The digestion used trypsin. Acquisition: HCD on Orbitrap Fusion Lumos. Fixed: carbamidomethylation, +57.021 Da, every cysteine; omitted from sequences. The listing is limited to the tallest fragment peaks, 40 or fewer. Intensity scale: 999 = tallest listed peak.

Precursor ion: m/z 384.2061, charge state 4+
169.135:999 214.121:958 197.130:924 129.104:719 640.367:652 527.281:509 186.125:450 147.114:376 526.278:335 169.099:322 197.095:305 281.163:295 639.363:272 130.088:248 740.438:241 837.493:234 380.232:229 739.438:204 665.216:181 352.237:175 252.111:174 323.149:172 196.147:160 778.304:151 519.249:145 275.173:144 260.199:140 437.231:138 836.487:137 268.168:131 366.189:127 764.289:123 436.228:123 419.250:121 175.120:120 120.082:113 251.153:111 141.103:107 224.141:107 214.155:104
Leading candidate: QLGVVDCHDHLIK, probability 90%
PTMs: only the fixed ones; Formula: C66H108N20O20S; Cleavages seen: 3 of 12; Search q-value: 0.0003; Measured neutral mass: 1532.795 Da
Identified fragments: 129.104 [y1-H2O], 147.114 [y1], 281.163 [b3-H2O], 130.088 [y1-NH3], 380.232 [b4-H2O], 519.249 [y8++], 260.199 [y2], 224.141 [b2-H2O], 214.155 [a2]